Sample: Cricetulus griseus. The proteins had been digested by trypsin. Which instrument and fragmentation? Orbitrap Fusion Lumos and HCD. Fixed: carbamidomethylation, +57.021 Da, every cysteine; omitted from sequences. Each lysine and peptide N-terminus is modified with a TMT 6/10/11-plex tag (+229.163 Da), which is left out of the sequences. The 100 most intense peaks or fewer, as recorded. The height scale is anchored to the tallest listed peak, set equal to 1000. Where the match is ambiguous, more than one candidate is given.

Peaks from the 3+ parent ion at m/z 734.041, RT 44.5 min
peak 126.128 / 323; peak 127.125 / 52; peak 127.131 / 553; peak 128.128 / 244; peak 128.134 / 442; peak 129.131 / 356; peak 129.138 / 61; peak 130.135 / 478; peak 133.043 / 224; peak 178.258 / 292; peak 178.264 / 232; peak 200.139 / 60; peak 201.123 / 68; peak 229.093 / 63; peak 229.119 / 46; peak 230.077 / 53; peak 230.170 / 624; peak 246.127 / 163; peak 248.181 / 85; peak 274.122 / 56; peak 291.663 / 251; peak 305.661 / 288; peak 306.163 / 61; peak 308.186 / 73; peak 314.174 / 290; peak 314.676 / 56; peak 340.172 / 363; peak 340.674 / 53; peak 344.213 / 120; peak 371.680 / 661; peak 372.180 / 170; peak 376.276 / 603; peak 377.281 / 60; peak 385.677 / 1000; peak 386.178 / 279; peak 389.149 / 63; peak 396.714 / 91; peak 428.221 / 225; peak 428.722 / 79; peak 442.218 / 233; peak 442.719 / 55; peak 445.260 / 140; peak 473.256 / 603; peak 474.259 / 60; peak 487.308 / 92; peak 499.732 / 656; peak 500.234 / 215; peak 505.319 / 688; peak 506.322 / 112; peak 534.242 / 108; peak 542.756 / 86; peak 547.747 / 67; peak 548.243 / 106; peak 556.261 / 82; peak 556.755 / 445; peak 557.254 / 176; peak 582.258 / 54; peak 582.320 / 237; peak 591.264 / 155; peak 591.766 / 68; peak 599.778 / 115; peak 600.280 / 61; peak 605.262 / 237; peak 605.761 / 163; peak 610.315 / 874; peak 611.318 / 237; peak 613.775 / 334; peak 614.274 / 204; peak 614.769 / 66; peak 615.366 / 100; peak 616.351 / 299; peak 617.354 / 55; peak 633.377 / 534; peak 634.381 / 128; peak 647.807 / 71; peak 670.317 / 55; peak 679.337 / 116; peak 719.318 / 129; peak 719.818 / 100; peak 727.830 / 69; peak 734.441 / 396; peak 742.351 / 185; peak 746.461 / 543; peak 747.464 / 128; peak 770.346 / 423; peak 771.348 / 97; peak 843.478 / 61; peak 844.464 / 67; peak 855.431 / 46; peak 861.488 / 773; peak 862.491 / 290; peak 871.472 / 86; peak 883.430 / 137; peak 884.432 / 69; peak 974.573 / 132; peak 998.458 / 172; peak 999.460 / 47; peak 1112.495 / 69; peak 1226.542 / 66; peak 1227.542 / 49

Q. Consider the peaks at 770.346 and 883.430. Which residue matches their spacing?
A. The two peaks differ by 113.084; this matches leucine or isoleucine (L/I), residue mass 113.084.

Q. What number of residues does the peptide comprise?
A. Its length is 14 residues.

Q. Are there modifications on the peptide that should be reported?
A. No, none.

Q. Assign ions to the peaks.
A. 126.128 reporter, 127.125 reporter, 127.131 reporter, 128.128 reporter, 128.134 reporter, 129.131 reporter, 129.138 reporter, 130.135 reporter, 133.043 imm(C(cam)), 201.123 int. ID-CO, 229.093 int. NN, 229.119 int. ID, 230.077 int. DN, 230.170 tag ion, 246.127 int. CI-CO, 274.122 int. CI, 305.661 b3²⁺, 306.163 b3²⁺ M+1, 308.186 y3-H2O²⁺, 344.213 b1, 376.276 y1, 377.281 y1 M+1, 385.677 b4²⁺, 386.178 b4²⁺ M+1, 389.149 int. CID, 442.218 b5²⁺, 442.719 b5²⁺ M+1, 445.260 a2, 473.256 b2, 474.259 b2 M+1, 487.308 y2-H2O, 499.732 b6²⁺, 500.234 b6²⁺ M+1, 505.319 y2, 506.322 y2 M+1, 547.747 b7-H2O²⁺, 548.243 b7-NH3²⁺, 556.755 b7²⁺, 557.254 b7²⁺ M+1, 582.320 a3, 605.262 b8-NH3²⁺, 605.761 b8-NH3²⁺ M+1, 610.315 b3, 611.318 b3 M+1, 613.775 b8²⁺, 614.274 b8²⁺ M+1, 615.366 y3-H2O, 616.351 y3-NH3, 617.354 y3-NH3 M+1, 633.377 y3, 634.381 y3 M+1, 670.317 b9²⁺, 719.318 b10-NH3²⁺, 719.818 b10-NH3²⁺ M+1, 727.830 b10²⁺, 742.351 a4, 746.461 y4, 747.464 y4 M+1, 770.346 b4, 771.348 b4 M+1, 843.478 y5-H2O, 844.464 y5-NH3, 855.431 y12-H2O²⁺, 861.488 y5, 862.491 y5 M+1, 883.430 b5, 884.432 b5 M+1, 974.573 y6, 998.458 b6, 999.460 b6 M+1, 1112.495 b7, 1226.542 b8, 1227.542 b8 M+1

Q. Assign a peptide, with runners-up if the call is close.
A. NEHCIDNNIDLQEK
How sure: almost certain, 99%

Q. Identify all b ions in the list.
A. b1, b2, b3, b4, b5, b6, b7, b8, b9 and b10.